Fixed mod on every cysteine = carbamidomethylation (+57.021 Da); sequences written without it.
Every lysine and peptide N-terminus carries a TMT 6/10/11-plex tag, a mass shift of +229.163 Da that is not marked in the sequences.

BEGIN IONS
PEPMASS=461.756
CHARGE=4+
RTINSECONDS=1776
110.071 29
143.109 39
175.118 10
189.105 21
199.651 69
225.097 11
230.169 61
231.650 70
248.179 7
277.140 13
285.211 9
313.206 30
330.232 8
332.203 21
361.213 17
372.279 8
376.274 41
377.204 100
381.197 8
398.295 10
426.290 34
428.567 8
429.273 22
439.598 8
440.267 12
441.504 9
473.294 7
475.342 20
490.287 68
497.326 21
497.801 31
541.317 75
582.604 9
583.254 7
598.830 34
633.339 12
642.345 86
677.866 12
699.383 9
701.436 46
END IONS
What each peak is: 110.071 [Imm-H], 225.097 [int SH], 230.169 [whole tag], 332.203 [y6+++], 361.213 [y7+++], 376.274 [y1], 377.204 [b1], 381.197 [int SHR], 426.290 [b2-CH4SO], 428.567 [y9+++], 429.273 [y5++], 475.342 [y2], 490.287 [b2], 497.326 [b3-CH4SO], 497.801 [y6++], 541.317 [y7++], 598.830 [y8++], 633.339 [y9-H2O++], 642.345 [y9++], 677.866 [y10++], 699.383 [b5-CH4SO], 701.436 [y4]
Peptide: M[Oxidation]IASDSHRPEVK - 99%
Mods: oxidation on M1
Elemental formula: C73[13C]8H136N20[15N]2O24S
Calculated monoisotopic mass: 1843.0028 Da
Intensity explained: 69%
Bond coverage: 10 of 11
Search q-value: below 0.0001
Source protein: Bcl-2-associated transcription factor 1 (Bclaf1, Q8K019)
Position in protein: 535-546
Neutral mass: 1842.995 Da
Stretches of unproven order: P9-E10

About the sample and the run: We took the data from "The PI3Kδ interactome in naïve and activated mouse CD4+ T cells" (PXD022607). Sample origin: Mus musculus. Sample details: material: CD4+ T cell blasts; extract: streptavidin affinity purification; mixed: p110δ-AviTag vs control pull-down, unstimulated vs TCR-stimulated. Protein digestion was performed with trypsin. Spectra were acquired by HCD fragmentation; the instrument was Q Exactive Plus.